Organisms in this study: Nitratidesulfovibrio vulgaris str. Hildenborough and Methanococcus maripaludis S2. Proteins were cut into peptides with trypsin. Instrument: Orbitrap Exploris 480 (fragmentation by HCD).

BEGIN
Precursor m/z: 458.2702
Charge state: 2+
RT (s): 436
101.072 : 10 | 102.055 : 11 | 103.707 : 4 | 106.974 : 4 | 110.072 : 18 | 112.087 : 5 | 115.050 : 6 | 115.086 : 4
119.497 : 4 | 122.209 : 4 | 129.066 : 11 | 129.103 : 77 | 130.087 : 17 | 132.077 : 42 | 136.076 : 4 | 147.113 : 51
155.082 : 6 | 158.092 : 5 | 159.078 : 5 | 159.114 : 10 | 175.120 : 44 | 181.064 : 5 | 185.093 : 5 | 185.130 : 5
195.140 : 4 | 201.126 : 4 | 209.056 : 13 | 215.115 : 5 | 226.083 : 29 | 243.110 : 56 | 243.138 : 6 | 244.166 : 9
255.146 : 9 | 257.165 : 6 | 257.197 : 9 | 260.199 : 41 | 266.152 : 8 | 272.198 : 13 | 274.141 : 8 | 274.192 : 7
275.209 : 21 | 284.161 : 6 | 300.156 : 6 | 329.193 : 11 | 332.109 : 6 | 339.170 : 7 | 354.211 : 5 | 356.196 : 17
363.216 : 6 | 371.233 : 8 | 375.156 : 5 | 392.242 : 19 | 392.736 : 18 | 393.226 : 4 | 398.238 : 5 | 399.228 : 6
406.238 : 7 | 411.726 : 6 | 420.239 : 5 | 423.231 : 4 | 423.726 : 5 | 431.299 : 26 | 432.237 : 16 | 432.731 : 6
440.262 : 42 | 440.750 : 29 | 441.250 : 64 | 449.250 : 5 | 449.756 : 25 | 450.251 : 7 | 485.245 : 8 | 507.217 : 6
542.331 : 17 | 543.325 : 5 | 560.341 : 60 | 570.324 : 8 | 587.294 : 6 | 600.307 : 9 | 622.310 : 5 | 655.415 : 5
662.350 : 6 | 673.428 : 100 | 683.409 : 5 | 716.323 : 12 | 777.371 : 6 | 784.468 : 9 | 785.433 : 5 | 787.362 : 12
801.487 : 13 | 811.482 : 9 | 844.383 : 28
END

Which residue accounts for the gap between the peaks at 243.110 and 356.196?
The spacing of 113.086 matches leucine or isoleucine (L/I), whose residue mass is 113.084.

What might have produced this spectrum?
NQIEGVKK
Est. probability: 0.99
Close rivals: -

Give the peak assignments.
y_1 +K = 147.113 | y_2 +K = 275.209 | y_4 +GV = 431.299 | y_5 +E = 560.341 | y_6 +I = 673.428 | y_7 +Q = 801.487 | b_2 +NQ = 243.110 | b_3 +I = 356.196 | y_1-H2O = 129.103 | y_1-NH3 = 130.087 | y_2-H2O = 257.197 | y_5-H2O = 542.331 | y_6-H2O = 655.415 | y_7-H2O++ = 392.242 | y_7-NH3++ = 392.736 | b_2-NH3 = 226.083 | b_3-NH3 = 339.170 | a_2 = 215.115 | precursor-NH3++ = 449.756 | internal IEG = 300.156 | internal IEGV = 399.228 | imm Q = 101.072 | imm E = 102.055

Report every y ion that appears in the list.
y1, y2, y4, y5, y6 and y7.